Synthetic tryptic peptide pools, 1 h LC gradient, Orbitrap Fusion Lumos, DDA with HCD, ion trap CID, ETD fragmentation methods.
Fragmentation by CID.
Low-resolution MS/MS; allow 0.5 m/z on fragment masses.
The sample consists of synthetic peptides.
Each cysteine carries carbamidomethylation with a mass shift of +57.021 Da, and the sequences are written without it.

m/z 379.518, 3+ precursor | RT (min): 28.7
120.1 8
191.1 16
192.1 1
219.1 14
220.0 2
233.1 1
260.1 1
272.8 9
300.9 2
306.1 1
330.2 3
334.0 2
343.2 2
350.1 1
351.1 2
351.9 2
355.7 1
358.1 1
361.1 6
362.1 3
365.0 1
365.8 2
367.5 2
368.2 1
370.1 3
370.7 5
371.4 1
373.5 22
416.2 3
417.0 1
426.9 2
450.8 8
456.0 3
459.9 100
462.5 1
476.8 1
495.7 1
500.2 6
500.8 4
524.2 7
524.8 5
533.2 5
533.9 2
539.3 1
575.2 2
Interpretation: AFSGDDFHIK (firm)
PTMs: none
Explained intensity: 73%
Backbone bonds with an ion: 6 of 9
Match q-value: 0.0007
Peptide ends: one end was not made by the enzyme
Order not fixed by the main ion series: G4-D5, H8-K10
Fragment annotation:
459.9 → y8²⁺
373.5 → precursor-H2O³⁺
191.1 → a2
219.1 → b2
272.8 → y4²⁺
450.8 → y8-H2O²⁺
120.1 → Imm-F
370.7 → b7²⁺
533.2 → y9²⁺
416.2 → y7²⁺
330.2 → y5²⁺
575.2 → b6-H2O